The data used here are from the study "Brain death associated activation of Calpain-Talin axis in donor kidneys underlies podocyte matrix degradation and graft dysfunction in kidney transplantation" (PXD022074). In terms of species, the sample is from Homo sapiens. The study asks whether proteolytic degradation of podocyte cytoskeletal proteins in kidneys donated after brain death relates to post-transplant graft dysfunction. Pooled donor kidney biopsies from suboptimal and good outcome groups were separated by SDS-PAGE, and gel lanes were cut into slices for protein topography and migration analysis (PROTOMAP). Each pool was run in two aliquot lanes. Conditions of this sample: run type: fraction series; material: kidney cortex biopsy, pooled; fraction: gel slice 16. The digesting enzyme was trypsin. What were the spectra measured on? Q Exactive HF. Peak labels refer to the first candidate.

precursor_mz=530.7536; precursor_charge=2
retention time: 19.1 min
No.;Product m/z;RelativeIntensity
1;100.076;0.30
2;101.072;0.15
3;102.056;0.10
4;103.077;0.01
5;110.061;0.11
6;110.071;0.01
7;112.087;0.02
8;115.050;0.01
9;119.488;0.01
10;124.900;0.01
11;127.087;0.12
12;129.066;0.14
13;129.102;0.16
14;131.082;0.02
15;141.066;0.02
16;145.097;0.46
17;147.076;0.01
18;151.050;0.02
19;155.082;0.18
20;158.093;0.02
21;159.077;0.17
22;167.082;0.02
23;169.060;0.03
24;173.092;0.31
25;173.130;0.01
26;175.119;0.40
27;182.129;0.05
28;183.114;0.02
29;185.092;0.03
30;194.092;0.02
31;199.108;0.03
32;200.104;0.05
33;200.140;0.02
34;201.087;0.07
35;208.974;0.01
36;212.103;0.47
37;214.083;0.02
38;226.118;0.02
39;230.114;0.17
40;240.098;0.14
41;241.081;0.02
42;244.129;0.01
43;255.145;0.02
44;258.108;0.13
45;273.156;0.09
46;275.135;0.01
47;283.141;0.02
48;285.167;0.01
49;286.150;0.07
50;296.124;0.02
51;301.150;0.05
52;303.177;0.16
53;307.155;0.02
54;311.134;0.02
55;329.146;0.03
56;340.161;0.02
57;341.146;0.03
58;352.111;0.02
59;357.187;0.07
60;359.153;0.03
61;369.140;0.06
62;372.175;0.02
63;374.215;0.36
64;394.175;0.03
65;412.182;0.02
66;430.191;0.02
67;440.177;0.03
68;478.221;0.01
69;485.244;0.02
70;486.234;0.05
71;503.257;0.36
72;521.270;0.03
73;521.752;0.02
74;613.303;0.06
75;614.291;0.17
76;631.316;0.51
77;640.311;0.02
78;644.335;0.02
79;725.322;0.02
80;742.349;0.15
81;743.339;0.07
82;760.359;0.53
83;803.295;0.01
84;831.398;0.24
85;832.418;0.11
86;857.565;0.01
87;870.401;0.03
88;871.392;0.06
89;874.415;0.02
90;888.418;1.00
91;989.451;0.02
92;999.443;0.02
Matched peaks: 101.072 immonium Q; 102.056 immonium E; 112.087 immonium R-NH3; 129.066 int GA; 131.082 int TG-CO; 141.066 int TG-H2O; 145.097 a2+; 155.082 b2-H2O+; 158.093 y1-NH3+; 159.077 int TG; 173.092 b2+; 175.119 y1+; 200.104 int AQ; 201.087 int AE; 212.103 b3-H2O+; 230.114 b3+; 240.098 int EQ-H2O; 258.108 int EQ; 273.156 a4+; 283.141 b4-H2O+; 285.167 y2-H2O+; 286.150 y2-NH3+; 301.150 b4+; 303.177 y2+; 307.155 y5-H2O++; 311.134 int AEQ-H2O; 329.146 int AEQ; 357.187 y3-NH3+; 359.153 int TGAE; 374.215 y3+; 412.182 b5-H2O+; 430.191 b5+; 485.244 y4-H2O+; 486.234 y4-NH3+; 503.257 y4+; 521.752 p-H2O++; 613.303 y5-H2O+; 614.291 y5-NH3+; 631.316 y5+; 742.349 y6-H2O+; 743.339 y6-NH3+; 760.359 y6+; 831.398 y7+; 870.401 y8-H2O+; 871.392 y8-NH3+; 888.418 y8+
Ranked matches:
  ATGAEQEAQR (confidence 99%)
Share of listed intensity explained: 81%
Bond coverage: 8 of 9
Observed mass: 1059.493 Da